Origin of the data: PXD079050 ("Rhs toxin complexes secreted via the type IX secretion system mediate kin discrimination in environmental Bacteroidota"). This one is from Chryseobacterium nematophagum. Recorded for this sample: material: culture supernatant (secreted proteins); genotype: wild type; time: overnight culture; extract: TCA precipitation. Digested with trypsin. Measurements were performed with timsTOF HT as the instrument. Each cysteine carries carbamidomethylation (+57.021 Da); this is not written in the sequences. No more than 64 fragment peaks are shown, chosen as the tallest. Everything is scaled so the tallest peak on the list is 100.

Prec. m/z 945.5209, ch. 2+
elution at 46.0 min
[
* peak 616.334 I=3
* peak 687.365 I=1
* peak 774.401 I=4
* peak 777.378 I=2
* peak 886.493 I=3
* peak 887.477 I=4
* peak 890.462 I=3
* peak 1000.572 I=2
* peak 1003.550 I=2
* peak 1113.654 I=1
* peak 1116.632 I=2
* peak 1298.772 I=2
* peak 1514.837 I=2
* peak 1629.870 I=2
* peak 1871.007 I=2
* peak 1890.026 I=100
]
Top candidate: IFDESGKLILSAPLGSN(+0.98)K
Confidence: probable
Mods: deamidation on N17
Mass error: +6.7 ppm
Share of listed intensity explained: 96%
Organism: Chryseobacterium nematophagum
Neutral mass: 1889.027 Da
Residues whose order the peaks leave open: I1-F2, E4-S5, G6-K7, P13-K18
Ion assignments:
[
* peak 616.334 I=3 (y6)
* peak 687.365 I=1 (y7)
* peak 774.401 I=4 (y8)
* peak 777.378 I=2 (b7)
* peak 886.493 I=3 (?)
* peak 887.477 I=4 (y9)
* peak 890.462 I=3 (b8)
* peak 1000.572 I=2 (y10)
* peak 1003.550 I=2 (b9)
* peak 1113.654 I=1 (y11)
* peak 1116.632 I=2 (b10)
* peak 1298.772 I=2 (y13)
* peak 1514.837 I=2 (y15)
* peak 1629.870 I=2 (y16)
* peak 1871.007 I=2 (?)
* peak 1890.026 I=100 (precursor)
]